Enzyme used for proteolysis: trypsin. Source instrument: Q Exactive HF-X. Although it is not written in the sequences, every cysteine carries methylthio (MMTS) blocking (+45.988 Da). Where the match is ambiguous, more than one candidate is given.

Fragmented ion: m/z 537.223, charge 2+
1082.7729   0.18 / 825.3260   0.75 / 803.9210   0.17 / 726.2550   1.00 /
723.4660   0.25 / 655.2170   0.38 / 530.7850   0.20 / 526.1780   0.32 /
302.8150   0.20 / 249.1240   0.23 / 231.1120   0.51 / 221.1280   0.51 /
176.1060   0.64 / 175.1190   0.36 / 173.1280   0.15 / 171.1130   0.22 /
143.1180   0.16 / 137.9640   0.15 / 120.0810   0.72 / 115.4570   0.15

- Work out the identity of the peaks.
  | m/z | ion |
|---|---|
| 175.12 | y1 |
| 526.18 | y4 |
| 655.22 | y5 |
| 726.26 | y6 |
| 825.33 | y7 |
| 249.12 | b2 |
| 231.11 | b2-H2O |
| 221.13 | a2 |
| 143.12 | internal VA-CO |
| 171.11 | internal VA |
| 120.08 | F immonium |

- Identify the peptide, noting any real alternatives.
  FTVAESCDR (confident)

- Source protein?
  Transducin-like enhancer protein 3 (TLE3, Q04726), residues 20 to 28.

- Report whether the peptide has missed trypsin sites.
  No, none.